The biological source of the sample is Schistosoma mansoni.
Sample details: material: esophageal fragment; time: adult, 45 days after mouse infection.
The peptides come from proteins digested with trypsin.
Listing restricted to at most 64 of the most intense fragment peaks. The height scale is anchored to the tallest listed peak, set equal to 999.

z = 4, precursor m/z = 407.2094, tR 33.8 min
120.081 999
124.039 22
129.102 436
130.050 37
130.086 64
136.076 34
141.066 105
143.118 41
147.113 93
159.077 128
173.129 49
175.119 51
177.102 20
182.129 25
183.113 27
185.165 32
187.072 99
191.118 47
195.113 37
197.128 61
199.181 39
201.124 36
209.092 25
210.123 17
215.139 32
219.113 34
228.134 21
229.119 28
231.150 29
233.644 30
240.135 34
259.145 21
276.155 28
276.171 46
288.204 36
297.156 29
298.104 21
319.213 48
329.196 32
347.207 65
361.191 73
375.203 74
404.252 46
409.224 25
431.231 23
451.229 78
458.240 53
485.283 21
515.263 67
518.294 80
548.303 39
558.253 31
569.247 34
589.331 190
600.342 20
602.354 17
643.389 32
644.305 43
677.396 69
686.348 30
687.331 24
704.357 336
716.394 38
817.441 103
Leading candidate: FKAFEGELDANKEK
How sure: 99%
Modified residues: none
Formula: C73H112N18O24
Precursor mass error: -0.7 ppm
Intensity explained: 66%
Bonds covered: 9 of 13
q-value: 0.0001
Species: Schistosoma mansoni
Residues the ladder does not order: F1-K2, F4-E7
Peaks accounted for: 120.081: immonium F, 129.102: y1-18, 130.086: y1-17, 147.113: y1, 159.077: internal EG-28, 187.072: internal EG, 191.118: internal AF-28, 201.124: internal LD-28, 219.113: internal AF, 229.119: internal LD, 259.145: b2-17, 276.155: y2, 276.171: b2, 319.213: a3, 329.196: b3-18, 347.207: b3, 404.252: y3, 409.224: y7(2+), 518.294: y4, 589.331: y5, 686.348: y6-18, 687.331: y6-17, 704.357: y6, 817.441: y7